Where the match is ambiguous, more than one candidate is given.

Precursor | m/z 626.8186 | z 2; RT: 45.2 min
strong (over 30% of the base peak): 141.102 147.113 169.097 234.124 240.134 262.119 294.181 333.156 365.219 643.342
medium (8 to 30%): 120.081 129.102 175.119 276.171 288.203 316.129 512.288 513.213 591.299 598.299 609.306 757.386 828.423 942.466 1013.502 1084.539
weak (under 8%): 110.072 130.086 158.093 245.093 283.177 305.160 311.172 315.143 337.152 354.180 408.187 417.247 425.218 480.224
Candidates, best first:
- APAANANPEELR: 99%
Mods: none; Elemental formula: C52H85N17O19; Calculated mass: 1251.6208 Da; Precursor error: +1.5 ppm; Explained intensity: 41%; Cleavages seen: 10 of 11; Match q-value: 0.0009; From protein: ATP synthase subunit delta, mitochondrial (F58F12.1, Q09544); Observed mass: 1251.623 Da; Cleavage: one end was not made by the enzyme; Order not fixed by the main ion series: P8-E9
Annotated peaks: 169.097: b2, 141.102: a2, 240.134: b3, 643.342: y5, 1084.539: y10, 1013.502: y9, 942.466: y8, 757.386: y6, 828.423: y7, 288.203: y2, 175.119: y1, 591.299: y11++, 408.187: b5-NH3, 283.177: a4, 425.218: b5, 311.172: b4, 354.180: int. PAAN, 158.093: y1-NH3, 417.247: y3

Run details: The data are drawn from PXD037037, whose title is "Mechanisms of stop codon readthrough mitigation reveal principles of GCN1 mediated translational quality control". Organisms in this study: Caenorhabditis elegans and Homo sapiens. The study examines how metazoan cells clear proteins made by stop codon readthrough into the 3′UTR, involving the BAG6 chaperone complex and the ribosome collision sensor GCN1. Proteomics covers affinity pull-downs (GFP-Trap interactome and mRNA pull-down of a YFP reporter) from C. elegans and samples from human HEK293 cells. Digestion: trypsin. Spectra were acquired by HCD fragmentation; the instrument was Q Exactive HF.